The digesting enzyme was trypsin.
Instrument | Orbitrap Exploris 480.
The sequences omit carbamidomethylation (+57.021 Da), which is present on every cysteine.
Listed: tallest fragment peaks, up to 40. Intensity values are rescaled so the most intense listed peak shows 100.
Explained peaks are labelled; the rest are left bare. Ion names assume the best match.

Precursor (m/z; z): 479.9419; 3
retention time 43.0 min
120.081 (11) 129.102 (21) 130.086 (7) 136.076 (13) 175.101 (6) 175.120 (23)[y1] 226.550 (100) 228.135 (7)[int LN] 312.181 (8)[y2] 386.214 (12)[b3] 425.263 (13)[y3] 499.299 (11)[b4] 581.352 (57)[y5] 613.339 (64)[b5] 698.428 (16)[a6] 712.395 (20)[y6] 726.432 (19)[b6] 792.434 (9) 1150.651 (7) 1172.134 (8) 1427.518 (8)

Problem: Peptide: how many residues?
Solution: The peptide is 12 residues long.

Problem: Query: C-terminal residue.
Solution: Arginine (R).

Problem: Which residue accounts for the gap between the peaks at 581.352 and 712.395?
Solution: Observed difference: 131.043. Matching residue: methionine (M). Residue mass: 131.040.

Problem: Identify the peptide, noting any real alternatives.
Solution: RQTLNIMGVIHR, 0.99

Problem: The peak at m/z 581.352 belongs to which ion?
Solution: The peak at m/z 581.352 is y5: the last 5 residues (GVIHR), charge 1+.

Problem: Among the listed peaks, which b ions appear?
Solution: b3, b4, b5 and b6.

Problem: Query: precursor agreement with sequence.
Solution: The m/z calculates to 479.9418, so the error is +0.3 ppm.